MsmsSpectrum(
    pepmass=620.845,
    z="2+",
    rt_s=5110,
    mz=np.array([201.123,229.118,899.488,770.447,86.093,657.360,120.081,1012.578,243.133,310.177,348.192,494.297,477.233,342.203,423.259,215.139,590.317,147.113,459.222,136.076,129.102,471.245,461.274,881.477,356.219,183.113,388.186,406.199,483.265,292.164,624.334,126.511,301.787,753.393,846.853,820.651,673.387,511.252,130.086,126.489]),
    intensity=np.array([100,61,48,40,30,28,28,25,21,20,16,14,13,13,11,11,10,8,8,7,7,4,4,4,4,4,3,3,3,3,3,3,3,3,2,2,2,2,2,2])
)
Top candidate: DLLEIYALYK (99%)
PTMs: none
Formula: C60H93N11O17
Calculated monoisotopic mass: 1239.6751 Da
Protein match: ACB domain-containing protein (SMACR_01001, A0A8S8ZKQ8)
Position in protein: 23-32
Taxon: Sordaria macrospora
Residues whose order the peaks leave open: D1-L2
What each peak is: 129.102: y1-H2O, 130.086: y1-NH3, 136.076: imm Y, 147.113: y1, 201.123: a2, 215.139: internal-LE-CO, 229.118: b2, 243.133: internal-LE, 292.164: y2-H2O, 310.177: y2, 342.203: b3, 348.192: internal-IYA, 356.219: internal-LLE, 388.186: internal-EIY-H2O, 406.199: internal-EIY, 423.259: y3, 461.274: internal-IYAL, 471.245: b4, 477.233: internal-EIYA, 494.297: y4, 511.252: internal-YALY, 657.360: y5, 770.447: y6, 881.477: y7-H2O, 899.488: y7, 1012.578: y8

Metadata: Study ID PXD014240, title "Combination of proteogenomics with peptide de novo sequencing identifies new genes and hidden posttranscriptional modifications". The origin of the sample is Sordaria macrospora. Experimental condition: strain: R19027 (wild type); genotype: wild type; genome: PRJNA391581; material: mycelium; time: 7 days; medium: BMM liquid medium; method: trypsin digestion, pH 8. Digested with trypsin.